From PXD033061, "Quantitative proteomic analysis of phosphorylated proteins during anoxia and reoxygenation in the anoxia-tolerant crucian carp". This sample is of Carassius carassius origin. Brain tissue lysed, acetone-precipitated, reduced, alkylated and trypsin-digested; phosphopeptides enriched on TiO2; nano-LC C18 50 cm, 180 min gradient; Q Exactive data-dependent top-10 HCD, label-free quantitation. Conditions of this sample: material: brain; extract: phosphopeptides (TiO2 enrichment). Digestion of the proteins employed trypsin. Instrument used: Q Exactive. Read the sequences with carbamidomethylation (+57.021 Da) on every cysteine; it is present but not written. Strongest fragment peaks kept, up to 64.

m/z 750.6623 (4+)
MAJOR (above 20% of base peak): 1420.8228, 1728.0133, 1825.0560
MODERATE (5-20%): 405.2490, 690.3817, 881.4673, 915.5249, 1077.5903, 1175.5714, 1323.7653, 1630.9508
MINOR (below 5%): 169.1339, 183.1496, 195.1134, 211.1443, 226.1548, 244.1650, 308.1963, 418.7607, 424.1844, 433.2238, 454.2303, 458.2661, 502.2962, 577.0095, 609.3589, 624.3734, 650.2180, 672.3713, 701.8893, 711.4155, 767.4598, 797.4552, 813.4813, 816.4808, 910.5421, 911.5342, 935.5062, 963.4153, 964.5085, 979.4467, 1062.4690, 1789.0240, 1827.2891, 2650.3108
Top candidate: AAS[+79.9663]LEKADIPVPPPLPPPTLPKPSVYPK
Assignment confidence: 90%
Molecular formula: C139H224N31O40P
Precursor error: +0.5 ppm
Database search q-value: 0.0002
Measured neutral mass: 2998.620 Da
Stretches of unproven order: A1-I9, P10-V11, P17-L20, P21-K22, P23-Y26, P27-K28
Matched peaks: 244.1650: y2, 690.3817: y6, 915.5249: y8, 458.2661: y8++, 1323.7653: y12, 1420.8228: y13, 767.4598: y14++, 1630.9508: y15, 1728.0133: y16, 1825.0560: y17, 979.4467: b9, 1175.5714: b11, 226.1548: y2-H2O, 672.3713: y6-H2O, 454.2303: b5-H3PO4, 881.4673: b9-H3PO4, 1077.5903: b11-H3PO4, 183.1496: int. IP-CO, 195.1134: int. PP, 211.1443: int. IP, 308.1963: int. PPL, 405.2490: int. PPPL